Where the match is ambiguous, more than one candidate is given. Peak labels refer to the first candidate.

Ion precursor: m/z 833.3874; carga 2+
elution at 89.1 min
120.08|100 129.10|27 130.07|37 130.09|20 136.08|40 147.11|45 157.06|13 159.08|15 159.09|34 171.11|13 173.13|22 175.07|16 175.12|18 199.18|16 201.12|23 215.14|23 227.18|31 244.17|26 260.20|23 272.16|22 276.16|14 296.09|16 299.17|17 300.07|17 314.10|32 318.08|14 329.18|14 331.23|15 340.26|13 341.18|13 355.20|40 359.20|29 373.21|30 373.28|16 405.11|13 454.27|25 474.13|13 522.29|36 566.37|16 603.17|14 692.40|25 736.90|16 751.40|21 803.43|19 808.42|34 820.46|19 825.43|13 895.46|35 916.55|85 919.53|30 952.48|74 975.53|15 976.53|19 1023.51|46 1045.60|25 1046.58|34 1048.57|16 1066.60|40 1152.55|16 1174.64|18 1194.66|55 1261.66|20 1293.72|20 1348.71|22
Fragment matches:
147.11 y1
260.20 y2
373.28 y3
916.55 y8
1045.60 y9
1174.64 y10
1261.66 y11
1348.71 y12
318.08 b2
405.11 b3
129.10 y1-H2O
130.09 y1-NH3
300.07 b2-H2O
474.13 b4-H2O
603.17 b5-H2O
120.08 imm(F)
Top candidate: (+42.01)-DC(+57.02)SSEEPEFAVLLK (80%)

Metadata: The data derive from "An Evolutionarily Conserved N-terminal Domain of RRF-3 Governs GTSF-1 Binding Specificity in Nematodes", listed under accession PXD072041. Species in the dataset: Caenorhabditis briggsae and Pristionchus pacificus. Cleaved with trypsin. For these measurements the instrument was Q Exactive Plus and fragmentation was done by HCD.